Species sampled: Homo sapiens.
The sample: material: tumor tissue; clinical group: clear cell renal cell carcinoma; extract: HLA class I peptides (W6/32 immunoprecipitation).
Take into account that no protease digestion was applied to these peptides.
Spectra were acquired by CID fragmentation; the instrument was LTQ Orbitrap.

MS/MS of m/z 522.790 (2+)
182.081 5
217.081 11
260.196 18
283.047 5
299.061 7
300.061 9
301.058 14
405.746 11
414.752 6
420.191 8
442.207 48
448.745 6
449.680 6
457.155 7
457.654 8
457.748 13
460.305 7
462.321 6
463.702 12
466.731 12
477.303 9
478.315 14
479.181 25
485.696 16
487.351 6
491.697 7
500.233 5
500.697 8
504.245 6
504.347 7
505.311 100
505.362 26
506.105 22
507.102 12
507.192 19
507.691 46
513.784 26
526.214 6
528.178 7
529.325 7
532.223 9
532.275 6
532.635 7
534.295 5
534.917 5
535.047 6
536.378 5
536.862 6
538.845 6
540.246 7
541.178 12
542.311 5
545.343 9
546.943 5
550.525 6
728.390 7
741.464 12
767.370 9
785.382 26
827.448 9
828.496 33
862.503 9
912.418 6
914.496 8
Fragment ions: 260.196 (y2 +KL); 545.343 (y4 +WV); 741.464 (y6 +PV); 828.496 (y7 +S); 414.752 (y7++); 217.081 (b2 +SE); 500.233 (b5 +SPV); 785.382 (b7 +WV); 405.746 (y7-H2O++); 767.370 (b7-H2O); 513.784 (p-H2O++)
Candidate peptides:
1) SESPVWVKL (high)
Mods: none; Share of listed intensity explained: 20%; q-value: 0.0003; Residues whose order the peaks leave open: S1-E2, P4-V5, W6-V7, K8-L9